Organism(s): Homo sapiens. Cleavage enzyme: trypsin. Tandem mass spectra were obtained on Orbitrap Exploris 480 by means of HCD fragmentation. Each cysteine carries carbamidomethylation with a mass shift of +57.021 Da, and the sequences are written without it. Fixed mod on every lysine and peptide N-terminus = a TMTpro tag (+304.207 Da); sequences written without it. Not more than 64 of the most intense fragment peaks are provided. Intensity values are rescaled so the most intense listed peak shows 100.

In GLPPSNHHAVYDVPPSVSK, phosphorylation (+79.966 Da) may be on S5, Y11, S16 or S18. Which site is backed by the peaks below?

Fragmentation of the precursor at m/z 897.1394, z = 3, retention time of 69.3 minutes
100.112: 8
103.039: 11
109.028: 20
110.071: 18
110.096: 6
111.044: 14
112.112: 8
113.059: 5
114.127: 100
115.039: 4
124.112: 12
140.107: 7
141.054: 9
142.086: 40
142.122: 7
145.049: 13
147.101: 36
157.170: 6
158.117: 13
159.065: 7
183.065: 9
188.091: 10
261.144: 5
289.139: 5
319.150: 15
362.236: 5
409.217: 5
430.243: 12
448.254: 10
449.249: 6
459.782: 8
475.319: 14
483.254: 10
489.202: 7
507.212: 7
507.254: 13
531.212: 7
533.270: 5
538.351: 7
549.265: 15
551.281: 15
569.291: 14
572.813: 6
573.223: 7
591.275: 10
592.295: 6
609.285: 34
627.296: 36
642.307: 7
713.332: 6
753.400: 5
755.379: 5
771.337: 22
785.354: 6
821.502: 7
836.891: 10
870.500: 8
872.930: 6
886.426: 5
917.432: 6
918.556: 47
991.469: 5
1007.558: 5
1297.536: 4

The modification is assigned to Y11: GLPPSNHHAVY[Phospho]DVPPSVSK. On the basis of y6^2+ at 459.782, b12^2+ at 836.891 and y6 at 918.556, the site that fits is Y11, not S16. With the modification on Y11 there is a fit to b8^2+ at 572.813, b6 at 870.500 and b7 at 1007.558; with it on S5 there is not. Putting the modification on Y11 matches y6^2+ at 459.782, b12^2+ at 836.891 and y6 at 918.556; putting it on S18 does not.

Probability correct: 99%
Assigned peaks: 538.351 (y2), 821.502 (y5), 918.556 (y6), 459.782 (y6^2+), 362.236 (b1), 475.319 (b2), 870.500 (b6), 1007.558 (b7), 572.813 (b8^2+), 836.891 (b12^2+), 886.426 (b13^2+), 110.071 (H immonium)